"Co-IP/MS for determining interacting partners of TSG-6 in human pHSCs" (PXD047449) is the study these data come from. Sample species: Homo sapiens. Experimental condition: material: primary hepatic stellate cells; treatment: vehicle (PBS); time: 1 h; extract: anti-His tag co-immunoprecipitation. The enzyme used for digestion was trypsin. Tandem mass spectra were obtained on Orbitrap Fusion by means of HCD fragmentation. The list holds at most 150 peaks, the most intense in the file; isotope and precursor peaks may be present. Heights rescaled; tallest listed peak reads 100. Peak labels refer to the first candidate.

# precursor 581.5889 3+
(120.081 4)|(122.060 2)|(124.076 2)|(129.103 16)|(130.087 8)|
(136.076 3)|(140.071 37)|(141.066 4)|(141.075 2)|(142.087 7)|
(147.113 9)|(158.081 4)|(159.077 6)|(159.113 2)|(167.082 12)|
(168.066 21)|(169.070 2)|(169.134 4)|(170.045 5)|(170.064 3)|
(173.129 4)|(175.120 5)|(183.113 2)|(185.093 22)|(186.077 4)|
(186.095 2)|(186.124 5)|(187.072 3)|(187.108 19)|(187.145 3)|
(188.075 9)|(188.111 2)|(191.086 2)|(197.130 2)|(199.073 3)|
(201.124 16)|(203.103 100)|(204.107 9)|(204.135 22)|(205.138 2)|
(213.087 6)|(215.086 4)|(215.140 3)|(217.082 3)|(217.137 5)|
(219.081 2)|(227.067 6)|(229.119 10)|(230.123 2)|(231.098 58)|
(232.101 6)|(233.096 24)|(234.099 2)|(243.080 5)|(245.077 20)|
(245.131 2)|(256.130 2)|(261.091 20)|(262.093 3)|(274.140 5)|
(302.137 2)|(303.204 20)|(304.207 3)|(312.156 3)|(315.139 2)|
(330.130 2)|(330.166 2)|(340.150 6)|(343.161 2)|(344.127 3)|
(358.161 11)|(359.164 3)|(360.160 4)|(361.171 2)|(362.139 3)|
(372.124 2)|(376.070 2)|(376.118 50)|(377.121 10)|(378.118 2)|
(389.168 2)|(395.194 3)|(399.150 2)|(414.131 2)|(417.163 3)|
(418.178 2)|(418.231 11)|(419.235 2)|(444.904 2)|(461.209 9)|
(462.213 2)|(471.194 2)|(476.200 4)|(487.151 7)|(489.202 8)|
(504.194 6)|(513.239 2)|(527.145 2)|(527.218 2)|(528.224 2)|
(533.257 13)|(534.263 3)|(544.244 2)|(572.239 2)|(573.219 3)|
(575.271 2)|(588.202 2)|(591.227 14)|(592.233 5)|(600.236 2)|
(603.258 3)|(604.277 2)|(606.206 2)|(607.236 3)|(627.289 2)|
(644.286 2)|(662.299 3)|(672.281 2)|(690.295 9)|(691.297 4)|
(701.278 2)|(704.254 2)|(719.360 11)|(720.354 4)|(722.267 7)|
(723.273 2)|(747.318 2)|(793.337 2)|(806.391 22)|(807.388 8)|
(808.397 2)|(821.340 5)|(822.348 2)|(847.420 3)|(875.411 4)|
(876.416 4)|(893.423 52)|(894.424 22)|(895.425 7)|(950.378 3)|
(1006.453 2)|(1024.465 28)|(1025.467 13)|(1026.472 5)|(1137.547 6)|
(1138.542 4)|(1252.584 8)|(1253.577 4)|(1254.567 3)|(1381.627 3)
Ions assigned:
* 129.103 = y1-H2O
* 130.087 = y1-NH3
* 147.113 = y1
* 186.124 = y2-H2O
* 187.108 = y2-NH3
* 188.111 = y2-NH3 13C
* 191.086 = int MS-CO
* 201.124 = int DL-CO
* 203.103 = a2
* 204.107 = a2 13C
* 204.135 = y2
* 205.138 = y2 13C
* 213.087 = b2-H2O
* 217.082 = int ED-CO
* 217.137 = int LM-CO
* 219.081 = int MS
* 227.067 = int ED-H2O
* 229.119 = int DL
* 230.123 = int DL 13C
* 231.098 = b2
* 232.101 = b2 13C
* 233.096 = int EM-CO
* 234.099 = int EM-CO 13C
* 243.080 = int EM-H2O
* 245.077 = int ED
* 245.131 = int LM
* 256.130 = int SK[Carboxymethyl]-H2O
* 261.091 = int EM
* 262.093 = int EM 13C
* 274.140 = int SK[Carboxymethyl]
* 302.137 = int K[Carboxymethyl]D
* 303.204 = y3
* 304.207 = y3 13C
* 330.130 = int DDV
* 340.150 = int EDL-H2O
* 343.161 = int SSK[Carboxymethyl]-H2O
* 344.127 = b3-H2O
* 358.161 = int EDL
* 359.164 = int EDL 13C
* 360.160 = int DLM
* 361.171 = int SSK[Carboxymethyl]
* 362.139 = b3
* 376.118 = int MED
* 377.121 = int MED 13C
* 389.168 = int SK[Carboxymethyl]D
* 417.163 = int K[Carboxymethyl]DD
* 418.231 = y4
* 419.235 = y4 13C
* 461.209 = y12 3+
* 476.200 = int SSK[Carboxymethyl]D
* 489.202 = int MEDL
* 504.194 = int SK[Carboxymethyl]DD
* 533.257 = y5
* 534.263 = y5 13C
* 588.202 = b5-H2O
* 606.206 = b5
* 701.278 = b6-H2O
* 719.360 = y6
* 806.391 = y7
* 807.388 = y7 13C
* 808.397 = y7 13C2
* 875.411 = y8-H2O
* 876.416 = y8-H2O 13C
* 893.423 = y8
* 894.424 = y8 13C
* 895.425 = y8 13C2
* 1006.453 = y9-H2O
* 1024.465 = y9
* 1025.467 = y9 13C
* 1026.472 = y9 13C2
* 1137.547 = y10
* 1138.542 = y10 13C
* 1252.584 = y11
* 1253.577 = y11 13C
* 1381.627 = y12
Proposed peptides:
* TEMEDLMSSK[Carboxymethyl]DDVGK (moderate)